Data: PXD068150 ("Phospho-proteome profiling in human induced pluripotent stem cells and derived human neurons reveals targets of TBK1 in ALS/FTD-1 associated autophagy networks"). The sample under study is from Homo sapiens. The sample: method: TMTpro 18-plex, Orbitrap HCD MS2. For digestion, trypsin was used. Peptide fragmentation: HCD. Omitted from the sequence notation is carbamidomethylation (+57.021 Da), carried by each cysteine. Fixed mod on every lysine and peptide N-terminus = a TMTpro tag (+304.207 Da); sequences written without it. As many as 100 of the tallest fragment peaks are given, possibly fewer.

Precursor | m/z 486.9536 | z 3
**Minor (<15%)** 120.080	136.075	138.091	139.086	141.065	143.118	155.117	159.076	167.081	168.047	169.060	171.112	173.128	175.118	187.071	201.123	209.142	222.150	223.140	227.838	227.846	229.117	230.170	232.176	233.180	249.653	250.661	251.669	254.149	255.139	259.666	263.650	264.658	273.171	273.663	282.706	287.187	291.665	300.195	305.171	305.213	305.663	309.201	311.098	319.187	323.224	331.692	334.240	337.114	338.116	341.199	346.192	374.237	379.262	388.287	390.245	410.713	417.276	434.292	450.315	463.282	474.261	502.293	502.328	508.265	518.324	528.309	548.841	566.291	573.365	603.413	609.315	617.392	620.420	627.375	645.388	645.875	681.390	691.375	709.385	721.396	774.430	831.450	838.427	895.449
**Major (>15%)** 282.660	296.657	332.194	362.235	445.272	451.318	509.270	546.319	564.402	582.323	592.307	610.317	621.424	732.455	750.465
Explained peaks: 451.32 [y1], 564.40 [y2], 282.71 [y2 2+], 621.42 [y3], 750.47 [y4], 362.24 [b1], 509.27 [b2], 610.32 [b3], 709.39 [b4], 838.43 [b5], 895.45 [b6], 434.29 [y1-NH3], 603.41 [y3-H2O], 732.46 [y4-H2O], 445.27 [b2-CH4SO], 546.32 [b3-CH4SO], 592.31 [b3-H2O], 645.39 [b4-CH4SO], 691.38 [b4-H2O], 774.43 [b5-CH4SO], 831.45 [b6-CH4SO], 334.24 [a1], 582.32 [a3], 681.39 [a4], 143.12 [int. GL-CO], 159.08 [int. EG-CO], 169.06 [int. EG-H2O], 171.11 [int. GL], 173.13 [int. TV-CO], 187.07 [int. EG], 201.12 [int. TV], 229.12 [int. VE], 305.21 [intact tag]
Call: GM[Oxidation]TVEGLK
P(correct): 0.99
Calculated monoisotopic mass: 1457.8409 Da; Error: -1.3 ppm; Explained intensity: 64%; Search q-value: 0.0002; Protein: Bifunctional glutamate/proline--tRNA ligase (EPRS1, P07814); Stretches of unproven order: none